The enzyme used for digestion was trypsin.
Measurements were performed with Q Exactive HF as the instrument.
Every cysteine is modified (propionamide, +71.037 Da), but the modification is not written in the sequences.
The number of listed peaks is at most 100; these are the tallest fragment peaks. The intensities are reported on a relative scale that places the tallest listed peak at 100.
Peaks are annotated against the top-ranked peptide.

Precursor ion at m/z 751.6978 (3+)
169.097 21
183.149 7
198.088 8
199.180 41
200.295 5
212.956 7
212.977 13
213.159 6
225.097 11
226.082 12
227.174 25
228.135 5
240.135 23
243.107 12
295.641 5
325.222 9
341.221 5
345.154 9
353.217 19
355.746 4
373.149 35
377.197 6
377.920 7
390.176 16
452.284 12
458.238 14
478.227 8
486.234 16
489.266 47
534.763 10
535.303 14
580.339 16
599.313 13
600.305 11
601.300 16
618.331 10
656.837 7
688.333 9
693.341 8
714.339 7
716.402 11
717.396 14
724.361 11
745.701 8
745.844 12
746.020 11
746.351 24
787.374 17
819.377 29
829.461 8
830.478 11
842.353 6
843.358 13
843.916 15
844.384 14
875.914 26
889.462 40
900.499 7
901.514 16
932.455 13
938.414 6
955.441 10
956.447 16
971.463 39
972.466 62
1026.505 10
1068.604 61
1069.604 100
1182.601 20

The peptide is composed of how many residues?
19 residues long.

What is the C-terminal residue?
Lysine, symbol K.

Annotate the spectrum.
y3 (377.20), y6 (693.34), y8 (889.46), y9 (1026.51), y12²⁺ (688.33), y13²⁺ (745.84), y14²⁺ (819.38), y15²⁺ (875.91), y16²⁺ (932.46), b2 (243.11), b3 (390.18), y14-CH4SO²⁺ (787.37), y15-CH4SO²⁺ (843.92), b2-H2O (225.10), b2-NH3 (226.08), b3-NH3 (373.15), b4-NH3 (486.23), b5-NH3 (599.31), parent-H2O³⁺ (745.70), parent-NH3³⁺ (746.02), internal LLFD (489.27), parent-NH3³⁺ isotope (746.35)

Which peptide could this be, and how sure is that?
{"QNFLLFDM(ox)TTHPVTNTTEK": 0.99}

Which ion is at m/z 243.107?
The annotation at m/z 243.107 is b2, which stands for the first 2 residues (QN), charge 1+.

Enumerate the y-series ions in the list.
y3, y6, y8, y9, y12, y13, y14, y15 and y16.

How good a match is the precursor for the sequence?
The theoretical value, m/z 751.7001, yields a relative error of -3.0 ppm.

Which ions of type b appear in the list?
b2 and b3.